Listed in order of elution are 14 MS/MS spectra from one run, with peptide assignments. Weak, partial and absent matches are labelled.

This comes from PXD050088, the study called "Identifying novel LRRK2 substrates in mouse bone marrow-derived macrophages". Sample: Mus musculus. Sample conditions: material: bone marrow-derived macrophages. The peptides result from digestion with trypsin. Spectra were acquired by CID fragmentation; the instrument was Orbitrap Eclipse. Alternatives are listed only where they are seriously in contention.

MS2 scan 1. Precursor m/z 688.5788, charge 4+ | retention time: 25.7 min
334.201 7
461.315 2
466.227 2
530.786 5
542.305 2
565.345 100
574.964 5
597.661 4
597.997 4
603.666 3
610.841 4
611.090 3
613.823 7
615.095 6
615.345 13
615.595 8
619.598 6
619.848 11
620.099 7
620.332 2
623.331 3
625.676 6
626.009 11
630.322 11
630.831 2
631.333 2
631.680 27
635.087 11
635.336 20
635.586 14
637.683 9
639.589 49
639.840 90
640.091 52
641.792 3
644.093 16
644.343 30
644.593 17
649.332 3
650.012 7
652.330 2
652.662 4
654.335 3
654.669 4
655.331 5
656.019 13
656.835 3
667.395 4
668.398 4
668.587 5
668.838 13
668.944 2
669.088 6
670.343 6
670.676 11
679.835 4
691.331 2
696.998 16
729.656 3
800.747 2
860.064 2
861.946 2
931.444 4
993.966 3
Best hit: (tmtpro)-RHS(ph)PS(ph)PRPRAPQTSS(ph)PPPVR
How sure: 40%
Alternatives: (tmtpro)-RHS(ph)PS(ph)PRPRAPQTS(ph)SPPPVR (5%); another sequence or form (55%)
The doubt is over which residue is modified.
What each peak is (first sequence):
y5: 565.345
y15++: 861.946
y15+++: 574.964
y17++: 993.966
b1: 461.315
b7++: 641.792
b15+++: 729.656
b3-H3PO4: 667.395
b3-H3PO4++: 334.201
b5-H3PO4: 931.444
b5-H3PO4++: 466.227

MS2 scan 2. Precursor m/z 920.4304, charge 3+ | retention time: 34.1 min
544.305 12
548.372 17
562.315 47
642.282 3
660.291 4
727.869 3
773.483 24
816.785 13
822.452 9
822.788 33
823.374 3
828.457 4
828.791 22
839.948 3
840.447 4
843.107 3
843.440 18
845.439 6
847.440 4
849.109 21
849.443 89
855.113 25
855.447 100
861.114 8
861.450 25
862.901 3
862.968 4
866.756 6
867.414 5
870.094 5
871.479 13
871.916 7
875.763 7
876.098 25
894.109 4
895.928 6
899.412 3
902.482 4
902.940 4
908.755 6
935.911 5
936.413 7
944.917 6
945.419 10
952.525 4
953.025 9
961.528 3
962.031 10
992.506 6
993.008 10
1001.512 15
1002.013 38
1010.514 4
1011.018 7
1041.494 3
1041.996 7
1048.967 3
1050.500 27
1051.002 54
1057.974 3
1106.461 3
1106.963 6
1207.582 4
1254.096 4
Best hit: (tmtpro)-SST(ph)PPRQS(ph)PSRSSS(ph)PQPK(tmtpro)
How sure: 45%
Alternatives: (tmtpro)-SST(ph)PPRQS(ph)PSRS(ph)SSPQPK(tmtpro) (10%); (tmtpro)-S(ph)STPPRQS(ph)PSRSSS(ph)PQPK(tmtpro) (5%); (tmtpro)-SST(ph)PPRQS(ph)PSRSS(ph)SPQPK(tmtpro) (5%); another sequence or form (35%)
The doubt is over which residue is modified.
What each peak is (first sequence):
y2: 548.372
y4: 773.483
y10++: 727.869
y15++: 1050.500
b3: 660.291
b11++: 823.374
b16++: 1106.461
y15-H3PO4++: 1001.512
y15-H2O++: 1041.494
y15-NH3++: 1041.996
b3-H3PO4: 562.315
b3-H2O: 642.282
b8-H3PO4: 1207.582
b14-H3PO4++: 944.917
b14-H3PO4++ iso1: 945.419
y15++ iso1: 1051.002
b16++ iso1: 1106.963

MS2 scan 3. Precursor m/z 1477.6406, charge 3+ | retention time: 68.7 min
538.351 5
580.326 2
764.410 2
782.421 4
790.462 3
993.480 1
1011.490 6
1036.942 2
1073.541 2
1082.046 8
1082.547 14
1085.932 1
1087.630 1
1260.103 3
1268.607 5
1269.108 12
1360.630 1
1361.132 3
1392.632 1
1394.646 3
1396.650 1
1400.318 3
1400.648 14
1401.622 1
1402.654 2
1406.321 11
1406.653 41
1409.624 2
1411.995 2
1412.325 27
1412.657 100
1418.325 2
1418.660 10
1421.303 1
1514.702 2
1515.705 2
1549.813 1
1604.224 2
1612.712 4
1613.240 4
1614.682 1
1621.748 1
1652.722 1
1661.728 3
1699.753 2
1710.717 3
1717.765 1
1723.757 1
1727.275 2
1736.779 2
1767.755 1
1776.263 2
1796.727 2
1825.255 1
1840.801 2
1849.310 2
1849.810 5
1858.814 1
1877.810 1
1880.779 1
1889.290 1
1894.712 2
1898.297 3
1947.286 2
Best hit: (tmtpro)-SSTPLPTVSSSAENTRQN(deam)GSNDS(ph)DRYS(ph)DNDEDSK(tmtpro) as its M+1 isotope
How sure: 75%
Alternatives: (tmtpro)-SSTPLPTVSSSAEN(deam)TRQNGSNDS(ph)DRYS(ph)DNDEDSK(tmtpro) as its M+1 isotope (10%); another sequence or form (15%)
Organism: Mus musculus
What each peak is (first sequence):
y2: 538.351
y4: 782.421
y6: 1011.490
y12: 1894.712
b3: 580.326
b5: 790.462
b8: 1087.630
b18++: 1082.046
b22++: 1268.607
b24++: 1409.624
y4-H2O: 764.410
y6-H2O: 993.480
y10-H3PO4: 1514.702
y12-H3PO4: 1796.727
b18-NH3++: 1073.541
b22-NH3++: 1260.103
b24-H3PO4++: 1360.630
b18++ iso1: 1082.547
b22++ iso1: 1269.108
b24-H3PO4++ iso1: 1361.132
y10-H3PO4 iso1: 1515.705

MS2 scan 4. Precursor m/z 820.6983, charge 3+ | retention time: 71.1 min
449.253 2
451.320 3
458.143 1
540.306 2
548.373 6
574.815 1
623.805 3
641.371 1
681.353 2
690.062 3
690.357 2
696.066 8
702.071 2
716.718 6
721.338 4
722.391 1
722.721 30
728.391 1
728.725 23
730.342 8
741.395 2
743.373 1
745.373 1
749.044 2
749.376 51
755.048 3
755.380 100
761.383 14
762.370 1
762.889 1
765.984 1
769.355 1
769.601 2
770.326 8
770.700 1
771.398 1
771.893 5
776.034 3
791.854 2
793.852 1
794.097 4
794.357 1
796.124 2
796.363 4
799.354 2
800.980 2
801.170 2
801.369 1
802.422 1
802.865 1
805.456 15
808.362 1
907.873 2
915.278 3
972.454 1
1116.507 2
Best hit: (tmtpro)-S(ph)LRRS(ph)LS(ph)GSS(ph)PC(cam)PK(tmtpro)
How sure: 80%
Alternatives: another sequence or form (20%)
What each peak is:
y1: 451.320
y2: 548.373
y4: 805.456
y5: 972.454
y7: 1116.507
b3: 741.395
b4++: 449.253
b6-H3PO4++: 540.306
b7-H3PO4++: 623.805
b12-H3PO4++: 907.873

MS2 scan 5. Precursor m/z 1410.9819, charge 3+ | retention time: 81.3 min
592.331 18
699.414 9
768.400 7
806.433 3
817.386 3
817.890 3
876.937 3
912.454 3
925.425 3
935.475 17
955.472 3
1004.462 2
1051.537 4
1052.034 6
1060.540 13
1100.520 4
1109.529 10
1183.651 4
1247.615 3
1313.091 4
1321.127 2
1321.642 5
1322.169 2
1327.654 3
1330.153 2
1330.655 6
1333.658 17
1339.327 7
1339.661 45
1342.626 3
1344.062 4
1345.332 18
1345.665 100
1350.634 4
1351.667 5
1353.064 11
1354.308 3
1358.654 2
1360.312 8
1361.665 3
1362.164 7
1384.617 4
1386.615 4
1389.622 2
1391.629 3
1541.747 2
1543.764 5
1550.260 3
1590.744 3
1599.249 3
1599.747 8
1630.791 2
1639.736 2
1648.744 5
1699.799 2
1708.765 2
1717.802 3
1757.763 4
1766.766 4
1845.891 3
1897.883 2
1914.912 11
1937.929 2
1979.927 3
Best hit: (tmtpro)-ANSTQEPSQQPASSGAS(ph)PLSASEGPES(ph)PGSSRPSVAGLR as its M+1 isotope
How sure: 85%
Alternatives: another sequence or form (15%)
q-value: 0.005; Organism: Mus musculus
What each peak is:
y7: 699.414
y12: 1183.651
y12++: 592.331
y16++: 817.386
y18++: 925.425
y20++: 1004.462
y22++: 1109.529
b5: 806.433
b6: 935.475
b9: 1247.615
b12: 1543.764
b13: 1630.791
b16: 1845.891
y16-H3PO4++: 768.400
y20-H3PO4++: 955.472
y22-H3PO4++: 1060.540
y22-H2O++: 1100.520
y33-H3PO4++: 1599.249
y33-NH3++: 1639.736
b10-NH3: 1358.654
b17-H3PO4: 1914.912
b32-NH3++: 1757.763
y16++ iso1: 817.890
y33-H3PO4++ iso1: 1599.747

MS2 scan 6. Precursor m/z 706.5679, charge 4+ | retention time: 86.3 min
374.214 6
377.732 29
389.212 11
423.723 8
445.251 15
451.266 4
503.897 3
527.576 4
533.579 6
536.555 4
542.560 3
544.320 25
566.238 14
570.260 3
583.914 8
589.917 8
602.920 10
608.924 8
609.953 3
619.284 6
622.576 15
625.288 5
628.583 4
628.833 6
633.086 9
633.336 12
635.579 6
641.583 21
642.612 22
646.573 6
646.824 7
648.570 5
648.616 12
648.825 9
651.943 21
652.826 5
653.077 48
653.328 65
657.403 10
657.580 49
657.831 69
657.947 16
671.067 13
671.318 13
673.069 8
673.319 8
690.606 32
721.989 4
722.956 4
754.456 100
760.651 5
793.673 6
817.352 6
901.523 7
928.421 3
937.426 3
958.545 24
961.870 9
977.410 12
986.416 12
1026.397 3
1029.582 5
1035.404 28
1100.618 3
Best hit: (tmtpro)-NRSDS(ph)STS(ph)RTS(ph)AAGFPLVAAQR
How sure: 20%
Alternatives: (tmtpro)-NRSDS(ph)S(ph)TSRTS(ph)AAGFPLVAAQR (15%); (tmtpro)-NRSDS(ph)S(ph)TS(ph)RTSAAGFPLVAAQR (10%); (tmtpro)-NRSDS(ph)STSRT(ph)S(ph)AAGFPLVAAQR (5%); another sequence or form (50%)
The doubt is over which residue is modified.
What each peak is (first sequence):
y3: 374.214
y4: 445.251
y5: 544.320
y6: 657.403
y7: 754.456
y7++: 377.732
y8: 901.523
y8++: 451.266
y9: 958.545
y10: 1029.582
y11: 1100.618
b4++: 389.212
b13+++: 622.576
b14++: 961.870
b14+++: 641.583
b15++: 1035.404
b15+++: 690.606
b16+++: 722.956
b17+++: 760.651
b18+++: 793.673
b19+++: 817.352
b5-H3PO4++: 423.723
b15-H3PO4++: 986.416
b15-H2O++: 1026.397

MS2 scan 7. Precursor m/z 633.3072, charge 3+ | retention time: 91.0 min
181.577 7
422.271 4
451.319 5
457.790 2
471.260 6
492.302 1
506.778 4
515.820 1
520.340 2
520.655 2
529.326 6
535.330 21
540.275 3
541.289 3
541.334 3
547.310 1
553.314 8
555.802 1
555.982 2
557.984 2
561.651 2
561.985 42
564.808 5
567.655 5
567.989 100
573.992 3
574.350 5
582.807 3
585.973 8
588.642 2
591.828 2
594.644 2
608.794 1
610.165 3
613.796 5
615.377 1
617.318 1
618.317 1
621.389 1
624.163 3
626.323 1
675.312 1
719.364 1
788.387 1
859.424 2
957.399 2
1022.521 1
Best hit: (tmtpro)-LSS(ph)LRAS(ph)TS(ph)K(tmtpro)
How sure: 80%
Alternatives: (tmtpro)-LS(ph)SLRAS(ph)TS(ph)K(tmtpro) (15%)
The doubt is over which residue is modified.
Organism: Mus musculus
What each peak is (first sequence):
y1: 451.319
y2: 618.317
y3: 719.364
y5: 957.399
y7++: 613.796
b5++: 471.260
b6++: 506.778
y2-H3PO4: 520.340
y3-H3PO4: 621.389
y4-H3PO4: 788.387
y5-H3PO4: 859.424
y7-H3PO4++: 564.808
b3-H3PO4: 574.350
b5-H3PO4++: 422.271
b6-H3PO4++: 457.790
b7-H3PO4++: 541.289
b9-H3PO4++: 675.312

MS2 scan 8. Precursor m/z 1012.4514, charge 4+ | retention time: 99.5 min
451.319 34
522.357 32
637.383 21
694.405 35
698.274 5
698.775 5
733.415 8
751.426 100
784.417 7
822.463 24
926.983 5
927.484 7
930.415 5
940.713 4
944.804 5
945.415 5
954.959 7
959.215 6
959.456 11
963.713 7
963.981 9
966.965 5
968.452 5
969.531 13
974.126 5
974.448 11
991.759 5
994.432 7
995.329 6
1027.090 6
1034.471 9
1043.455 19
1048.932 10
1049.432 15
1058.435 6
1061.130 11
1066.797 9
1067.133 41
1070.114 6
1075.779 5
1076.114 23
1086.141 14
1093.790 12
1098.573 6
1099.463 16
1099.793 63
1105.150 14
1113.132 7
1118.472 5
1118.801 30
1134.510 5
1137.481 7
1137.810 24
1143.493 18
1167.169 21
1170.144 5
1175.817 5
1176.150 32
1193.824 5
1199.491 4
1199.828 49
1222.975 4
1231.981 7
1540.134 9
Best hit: (tmtpro)-HRSNS(ph)FS(ph)DEREFS(ph)APSTPTGTLEFAGGDAK(tmtpro)
How sure: 25%
Alternatives: (tmtpro)-HRS(ph)NSFS(ph)DEREFS(ph)APSTPTGTLEFAGGDAK(tmtpro) (20%); (tmtpro)-HRS(ph)NS(ph)FSDEREFS(ph)APSTPTGTLEFAGGDAK(tmtpro) (20%); another sequence or form (35%)
The doubt is over which residue is modified.
What each peak is (first sequence):
y1: 451.319
y2: 522.357
y3: 637.383
y4: 694.405
y5: 751.426
y6: 822.463
y7: 969.531
y8: 1098.573
y13++: 784.417
y16++: 926.983
b8++: 698.274
b24+++: 1075.779
b25+++: 1099.463
b26+++: 1118.472
b27+++: 1137.481
b28+++: 1175.817
b29+++: 1199.491
y5-H2O: 733.415
b14-H3PO4++: 1048.932
b17-NH3++: 1231.981
b8++ iso1: 698.775
y16++ iso1: 927.484
b14-H3PO4++ iso1: 1049.432
b27+++ iso1: 1137.810

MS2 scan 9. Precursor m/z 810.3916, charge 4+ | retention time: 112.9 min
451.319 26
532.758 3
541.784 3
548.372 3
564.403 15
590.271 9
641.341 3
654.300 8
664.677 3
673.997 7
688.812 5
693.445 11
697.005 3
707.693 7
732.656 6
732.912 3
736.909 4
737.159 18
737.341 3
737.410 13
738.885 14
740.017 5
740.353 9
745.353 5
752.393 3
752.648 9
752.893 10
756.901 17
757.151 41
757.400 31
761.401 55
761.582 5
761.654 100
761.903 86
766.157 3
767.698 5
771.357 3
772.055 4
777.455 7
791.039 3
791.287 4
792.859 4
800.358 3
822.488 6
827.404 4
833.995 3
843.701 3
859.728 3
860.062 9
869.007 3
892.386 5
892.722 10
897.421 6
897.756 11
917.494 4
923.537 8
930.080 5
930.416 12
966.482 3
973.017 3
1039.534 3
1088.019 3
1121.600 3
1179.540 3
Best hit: (tmtpro)-LLHNS(ph)DDQS(ph)LK(tmtpro)S(ph)ETEELK(tmtpro)
How sure: 85%
Alternatives: another sequence or form (15%)
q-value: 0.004; Organism: Mus musculus
What each peak is:
y1: 451.319
y2: 564.403
y3: 693.445
y4: 822.488
y5: 923.537
y10++: 966.482
y12++: 1088.019
b6++: 532.758
b7: 1179.540
b7++: 590.271
b8++: 654.300
b11+++: 673.997
b16+++: 892.386
b17+++: 930.080
y7-H3PO4: 1121.600
y8-H3PO4++: 777.455
y9-H3PO4++: 833.995
y10-H3PO4++: 917.494
b9-H3PO4++: 688.812
b10-H3PO4++: 745.353
b16+++ iso1: 892.722
b17+++ iso1: 930.416

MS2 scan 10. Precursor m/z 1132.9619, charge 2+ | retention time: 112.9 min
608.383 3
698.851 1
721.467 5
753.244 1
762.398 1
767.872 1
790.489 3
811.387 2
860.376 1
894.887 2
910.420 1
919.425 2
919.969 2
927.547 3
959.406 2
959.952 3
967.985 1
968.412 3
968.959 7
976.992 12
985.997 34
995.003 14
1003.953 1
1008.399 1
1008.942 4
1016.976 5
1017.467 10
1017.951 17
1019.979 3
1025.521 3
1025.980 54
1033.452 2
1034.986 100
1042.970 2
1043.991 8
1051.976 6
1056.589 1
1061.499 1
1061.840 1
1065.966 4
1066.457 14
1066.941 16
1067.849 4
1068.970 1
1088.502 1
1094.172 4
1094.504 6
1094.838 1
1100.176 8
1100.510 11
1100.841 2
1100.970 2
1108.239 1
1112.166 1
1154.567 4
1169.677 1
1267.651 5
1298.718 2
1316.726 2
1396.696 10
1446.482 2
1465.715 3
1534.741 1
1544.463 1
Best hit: (tmtpro)-FRIS(ph)HELES(ph)SS(ph)SEVN
How sure: 45%
Alternatives: (tmtpro)-FRIS(ph)HELES(ph)S(ph)SSEVN (30%); (tmtpro)-FRIS(ph)HELESS(ph)S(ph)SEVN (15%)
The doubt is over which residue is modified.
Organism: Mus musculus
What each peak is (first sequence):
y12: 1544.463
b2: 608.383
b3: 721.467
b5: 1025.521
b6: 1154.567
b7: 1267.651
b8: 1396.696
b8++: 698.851
b14++: 1066.941
y12-H3PO4: 1446.482
b4-H3PO4: 790.489
b5-H3PO4: 927.547
b6-H3PO4: 1056.589
b7-H3PO4: 1169.677
b8-H3PO4: 1298.718
b9-H3PO4: 1465.715
b11-H3PO4++: 860.376
b13-H3PO4++: 968.412
b13-H2O++: 1008.399
b14-H3PO4++: 1017.951

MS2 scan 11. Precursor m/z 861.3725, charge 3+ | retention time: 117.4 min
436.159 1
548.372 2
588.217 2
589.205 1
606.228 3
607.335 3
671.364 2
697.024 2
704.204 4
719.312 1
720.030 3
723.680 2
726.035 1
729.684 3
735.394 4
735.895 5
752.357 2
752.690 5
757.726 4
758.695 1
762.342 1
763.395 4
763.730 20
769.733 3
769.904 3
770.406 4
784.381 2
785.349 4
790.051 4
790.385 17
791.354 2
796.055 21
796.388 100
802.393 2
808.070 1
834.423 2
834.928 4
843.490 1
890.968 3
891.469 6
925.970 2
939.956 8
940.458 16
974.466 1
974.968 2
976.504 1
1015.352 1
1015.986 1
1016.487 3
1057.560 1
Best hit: (tmtpro)-SFQNYIRQQS(ph)EIS(ph)THS(ph)I
How sure: 65%
Alternatives: (tmtpro)-SFQNYIRQQS(ph)EIST(ph)HS(ph)I (20%); another sequence or form (15%)
The doubt is over which residue is modified.
Organism: Mus musculus
What each peak is (first sequence):
y3: 436.159
y5: 704.204
b6: 1057.560
b7++: 607.335
b8++: 671.364
b9++: 735.394
b12++: 939.956
y5-H3PO4: 606.228
y6-H3PO4: 719.312
y8-H3PO4: 1015.352
b10-H3PO4++: 769.904
b11-H3PO4++: 834.423
b12-H3PO4++: 890.968
b13-H3PO4++: 974.466
b9++ iso1: 735.895
b10-H3PO4++ iso1: 770.406
b12-H3PO4++ iso1: 891.469
b12++ iso1: 940.458
b13-H3PO4++ iso1: 974.968

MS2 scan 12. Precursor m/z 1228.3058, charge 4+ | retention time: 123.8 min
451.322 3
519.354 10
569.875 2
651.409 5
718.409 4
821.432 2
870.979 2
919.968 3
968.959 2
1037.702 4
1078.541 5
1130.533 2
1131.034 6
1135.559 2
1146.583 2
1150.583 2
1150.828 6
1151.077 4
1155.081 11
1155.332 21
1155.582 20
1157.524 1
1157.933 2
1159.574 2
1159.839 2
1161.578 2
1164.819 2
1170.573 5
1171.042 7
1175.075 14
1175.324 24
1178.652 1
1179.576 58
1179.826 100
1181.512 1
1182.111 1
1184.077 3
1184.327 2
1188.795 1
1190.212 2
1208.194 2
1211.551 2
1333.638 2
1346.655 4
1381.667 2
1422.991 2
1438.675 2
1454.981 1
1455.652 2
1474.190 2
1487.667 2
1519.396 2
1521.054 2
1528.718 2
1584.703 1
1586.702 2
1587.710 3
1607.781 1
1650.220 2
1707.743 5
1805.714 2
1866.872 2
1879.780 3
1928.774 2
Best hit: (tmtpro)-QLGDSSGEGPEFVEEEEEVALRS(ph)DS(ph)EGS(ph)DYTPGK(tmtpro)K(tmtpro)
How sure: 80%
Alternatives: another sequence or form (20%)
What each peak is:
y1: 451.322
y4: 1037.702
y4++: 519.354
y5++: 569.875
y6++: 651.409
y11++: 968.959
y21++: 1587.710
b4: 718.409
b8: 1078.541
b9: 1135.559
b13: 1607.781
b22++: 1346.655
b24++: 1487.667
y11-H3PO4++: 919.968
y20-H3PO4++: 1474.190
b24-H3PO4++: 1438.675
b26-H3PO4++: 1586.702

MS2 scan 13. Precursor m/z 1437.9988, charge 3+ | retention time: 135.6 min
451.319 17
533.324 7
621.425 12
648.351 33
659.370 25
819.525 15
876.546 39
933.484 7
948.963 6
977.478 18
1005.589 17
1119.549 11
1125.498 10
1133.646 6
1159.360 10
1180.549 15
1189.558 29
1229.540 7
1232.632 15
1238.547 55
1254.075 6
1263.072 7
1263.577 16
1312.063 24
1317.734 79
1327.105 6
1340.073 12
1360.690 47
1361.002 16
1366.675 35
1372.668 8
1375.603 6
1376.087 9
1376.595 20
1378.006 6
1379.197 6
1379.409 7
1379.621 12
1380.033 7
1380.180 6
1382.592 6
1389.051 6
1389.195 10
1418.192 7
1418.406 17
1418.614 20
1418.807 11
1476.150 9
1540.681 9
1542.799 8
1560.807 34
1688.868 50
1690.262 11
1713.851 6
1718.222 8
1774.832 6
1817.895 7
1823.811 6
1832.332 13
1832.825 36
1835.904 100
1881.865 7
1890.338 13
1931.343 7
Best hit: (tmtpro)-EVDPSTGELQSLQM(ox)PES(ph)EGPSS(ph)LDPSQEGPTGLK(tmtpro) as its M+1 isotope
How sure: 55%
Alternatives: (tmtpro)-EVDPSTGELQSLQM(ox)PES(ph)EGPS(ph)SLDPSQEGPTGLK(tmtpro) as its M+1 isotope (40%); (tmtpro)-EVDPSTGELQSLQM(ox)PESEGPS(ph)S(ph)LDPSQEGPTGLK(tmtpro) as its M+1 isotope (5%)
The doubt is over which residue is modified.
Organism: Mus musculus
What each peak is (first sequence):
y1: 451.319
y3: 621.425
y5: 819.525
y6: 876.546
y7: 1005.589
y8: 1133.646
y10: 1317.734
y10++: 659.370
y15++: 948.963
y16++: 977.478
y18++: 1125.498
y20++: 1238.547
y21++: 1312.063
y22++: 1376.087
y24++: 1476.150
y31++: 1832.332
b2: 533.324
b3: 648.351
b6: 933.484
b8: 1119.549
b9: 1232.632
b10: 1360.690
b12: 1560.807
b13: 1688.868
b14: 1835.904
y20-H3PO4++: 1189.558
y20-H2O++: 1229.540
y21-H3PO4++: 1263.072
y22-H3PO4++: 1327.105
y31-NH3++: 1823.811
b12-H2O: 1542.799
b14-H2O: 1817.895
y21-H3PO4++ iso1: 1263.577
y22++ iso1: 1376.595
y31++ iso1: 1832.825

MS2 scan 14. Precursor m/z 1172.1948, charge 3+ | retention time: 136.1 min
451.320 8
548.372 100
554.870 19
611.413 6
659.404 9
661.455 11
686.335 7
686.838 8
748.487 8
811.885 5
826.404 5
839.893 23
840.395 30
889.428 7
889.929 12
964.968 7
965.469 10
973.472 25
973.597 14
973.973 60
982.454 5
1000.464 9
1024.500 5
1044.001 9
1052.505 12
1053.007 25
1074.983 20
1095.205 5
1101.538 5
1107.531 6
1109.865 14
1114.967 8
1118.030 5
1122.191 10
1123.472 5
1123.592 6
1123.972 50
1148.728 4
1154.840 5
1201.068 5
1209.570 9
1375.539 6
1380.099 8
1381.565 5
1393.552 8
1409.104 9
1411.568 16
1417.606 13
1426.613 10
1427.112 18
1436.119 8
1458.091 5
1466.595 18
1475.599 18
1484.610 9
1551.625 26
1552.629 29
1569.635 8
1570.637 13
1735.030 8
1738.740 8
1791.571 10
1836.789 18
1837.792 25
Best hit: (tmtpro)-TAS(ph)ISSS(ph)PSEGTPAVGSYGC(cam)T(ph)PQSLPK(tmtpro)
How sure: 45%
Alternatives: (tmtpro)-TAS(ph)IS(ph)SSPSEGTPAVGSYGC(cam)T(ph)PQSLPK(tmtpro) (15%); (tmtpro)-TAS(ph)ISS(ph)SPSEGTPAVGSYGC(cam)T(ph)PQSLPK(tmtpro) (10%); (tmtpro)-TASISS(ph)S(ph)PSEGTPAVGSYGC(cam)T(ph)PQSLPK(tmtpro) (5%); another sequence or form (25%)
The doubt is over which residue is modified.
What each peak is (first sequence):
y1: 451.320
y2: 548.372
y3: 661.455
y4: 748.487
y6: 973.597
y9++: 686.335
y12++: 839.893
y13++: 889.428
y15++: 973.472
y17++: 1052.505
b10: 1411.568
b12: 1569.635
b15: 1836.789
y17-NH3++: 1044.001
b4-H3PO4: 659.404
b5-H2O: 826.404
b7-H3PO4: 1000.464
b10-H2O: 1393.552
b12-H2O: 1551.625
y9++ iso1: 686.838
y12++ iso1: 840.395
y13++ iso1: 889.929
y17++ iso1: 1053.007
b12-H2O iso1: 1552.629
b12 iso1: 1570.637
b15 iso1: 1837.792